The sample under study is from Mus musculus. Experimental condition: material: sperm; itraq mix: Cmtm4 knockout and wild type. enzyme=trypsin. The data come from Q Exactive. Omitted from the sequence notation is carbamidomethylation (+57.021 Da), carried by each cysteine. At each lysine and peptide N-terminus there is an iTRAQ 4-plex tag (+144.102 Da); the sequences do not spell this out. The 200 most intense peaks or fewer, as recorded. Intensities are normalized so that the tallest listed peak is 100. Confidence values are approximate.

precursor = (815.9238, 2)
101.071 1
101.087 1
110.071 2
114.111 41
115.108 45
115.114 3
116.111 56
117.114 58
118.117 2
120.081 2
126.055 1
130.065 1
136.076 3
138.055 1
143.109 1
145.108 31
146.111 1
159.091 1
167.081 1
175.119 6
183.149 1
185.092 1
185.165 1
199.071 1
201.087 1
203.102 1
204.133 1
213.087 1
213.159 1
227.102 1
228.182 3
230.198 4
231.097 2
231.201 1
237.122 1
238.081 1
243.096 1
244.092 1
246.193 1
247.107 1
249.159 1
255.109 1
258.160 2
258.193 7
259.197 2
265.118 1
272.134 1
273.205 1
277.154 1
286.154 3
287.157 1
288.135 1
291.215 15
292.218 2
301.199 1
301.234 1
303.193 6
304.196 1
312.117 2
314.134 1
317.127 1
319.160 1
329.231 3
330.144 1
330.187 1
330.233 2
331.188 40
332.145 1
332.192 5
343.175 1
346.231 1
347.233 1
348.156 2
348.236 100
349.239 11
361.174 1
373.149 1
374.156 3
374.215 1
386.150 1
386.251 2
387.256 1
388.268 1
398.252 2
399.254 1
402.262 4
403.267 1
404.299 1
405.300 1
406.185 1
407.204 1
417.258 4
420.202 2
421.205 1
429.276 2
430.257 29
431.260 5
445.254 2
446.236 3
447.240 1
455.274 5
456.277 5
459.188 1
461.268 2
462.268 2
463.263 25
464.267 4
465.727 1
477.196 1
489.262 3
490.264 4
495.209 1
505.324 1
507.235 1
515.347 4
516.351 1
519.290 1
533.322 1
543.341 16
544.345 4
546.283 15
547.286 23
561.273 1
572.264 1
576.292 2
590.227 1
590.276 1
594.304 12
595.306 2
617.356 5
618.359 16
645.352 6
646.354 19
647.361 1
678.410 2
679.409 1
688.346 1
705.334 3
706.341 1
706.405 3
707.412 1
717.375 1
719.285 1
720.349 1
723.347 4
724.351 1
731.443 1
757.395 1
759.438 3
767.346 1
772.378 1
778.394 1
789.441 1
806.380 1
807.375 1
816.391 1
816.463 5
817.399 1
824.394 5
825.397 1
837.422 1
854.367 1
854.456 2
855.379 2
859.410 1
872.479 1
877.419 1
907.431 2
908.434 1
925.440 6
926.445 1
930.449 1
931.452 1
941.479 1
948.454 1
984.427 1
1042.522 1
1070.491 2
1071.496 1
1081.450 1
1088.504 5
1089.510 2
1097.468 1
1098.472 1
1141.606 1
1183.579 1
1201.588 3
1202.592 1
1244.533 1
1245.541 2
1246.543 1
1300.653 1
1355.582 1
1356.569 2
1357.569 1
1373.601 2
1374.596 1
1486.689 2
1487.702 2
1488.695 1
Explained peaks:
mz,ion
114.111,reporter ion
115.108,reporter ion
115.114,reporter ion
116.111,reporter ion
117.114,reporter ion
118.117,reporter ion isotope
136.076,immonium Y
145.108,intact tag
146.111,intact tag isotope
159.091,immonium W
185.092,internal TT-H2O
185.165,internal VI-CO
203.102,internal TT
213.087,internal TE-H2O
213.159,internal VI
231.097,internal TE
237.122,internal YT-CO
247.107,internal YT-H2O
249.159,internal IY-CO
265.118,internal YT
273.205,y(1)-H2O
277.154,internal IY
291.215,y(1)
292.218,y(1) isotope
303.193,a(1)
304.196,a(1) isotope
314.134,internal TTE-H2O
331.188,b(1)
332.145,internal TTE
332.192,b(1) isotope
348.236,y(2)
349.239,y(2) isotope
402.262,a(2)
403.267,a(2) isotope
430.257,b(2)
431.260,b(2) isotope
445.254,y(3)-H2O
446.236,y(3)-NH3
447.240,y(3)-NH3 isotope
463.263,y(3)
464.267,y(3) isotope
495.209,internal YTTE
515.347,a(3)
516.351,a(3) isotope
543.341,b(3)
544.345,b(3) isotope
576.292,y(4)-H2O
594.304,y(4)
595.306,y(4) isotope
678.410,a(4)
679.409,a(4) isotope
705.334,y(5)-H2O
706.341,y(5)-H2O isotope
706.405,b(4)
707.412,b(4) isotope
723.347,y(5)
724.351,y(5) isotope
789.441,b(5)-H2O
806.380,y(6)-H2O
824.394,y(6)
825.397,y(6) isotope
907.431,y(7)-H2O
908.434,y(7)-H2O isotope
925.440,y(7)
926.445,y(7) isotope
1070.491,y(8)-H2O
1071.496,y(8)-H2O isotope
1088.504,y(8)
1089.510,y(8) isotope
1183.579,y(9)-H2O
1201.588,y(9)
1202.592,y(9) isotope
1300.653,y(10)
Assignment: WVIYTTEMN[+0.9840]GK - 99%
Chemical formula: C69[13C]6H115N15[15N]2O21S
Theoretical neutral mass: 1629.8316 Da
Matched intensity: 70%
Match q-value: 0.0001
From protein: NADH dehydrogenase [ubiquinone] 1 alpha subcomplex subunit 12 (Ndufa12, Q7TMF3)
Residues: 61-71
Order taken from the database: none